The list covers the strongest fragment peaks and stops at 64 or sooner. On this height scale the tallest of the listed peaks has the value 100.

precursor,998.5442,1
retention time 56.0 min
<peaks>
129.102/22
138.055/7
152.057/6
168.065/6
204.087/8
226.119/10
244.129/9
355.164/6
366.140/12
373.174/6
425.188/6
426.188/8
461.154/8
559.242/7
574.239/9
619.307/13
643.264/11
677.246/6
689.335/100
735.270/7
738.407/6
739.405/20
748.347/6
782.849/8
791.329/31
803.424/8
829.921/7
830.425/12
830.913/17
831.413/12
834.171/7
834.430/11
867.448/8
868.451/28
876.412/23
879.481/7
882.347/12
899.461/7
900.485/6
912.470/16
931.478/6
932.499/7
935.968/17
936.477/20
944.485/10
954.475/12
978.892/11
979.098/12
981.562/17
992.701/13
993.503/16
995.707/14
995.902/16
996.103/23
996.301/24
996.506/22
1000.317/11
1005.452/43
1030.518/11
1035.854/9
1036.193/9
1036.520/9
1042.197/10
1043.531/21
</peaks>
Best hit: VPIPTTEEL (prob. 90%)
Modified residues: none; Molecular formula: C45H75N9O16; Monoisotopic mass: 997.5332 Da; Precursor mass error: +3.8 ppm; Share of listed intensity explained: 14%; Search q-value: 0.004; From protein: Protein XRP2 (RP2, O75695); Organism: Homo sapiens; Stretches of unproven order: P2-I3, P4-E7
Fragment ions: y6 at 689.335, y8 +PI at 899.461, b7 at 738.407, b8 +E at 867.448

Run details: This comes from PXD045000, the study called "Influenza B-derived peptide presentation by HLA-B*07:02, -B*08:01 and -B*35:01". The biological material was derived from Homo sapiens. The sample: strain: C1R.B*35:01; material: B-lymphoblastoid cells; genotype: transfected with HLA-B*35:01; treatment: uninfected; extract: HLA class I peptides immunopurified with W6/32 antibody; fraction: pool 8. Protease digestion: not performed. The measurements were made on Q Exactive.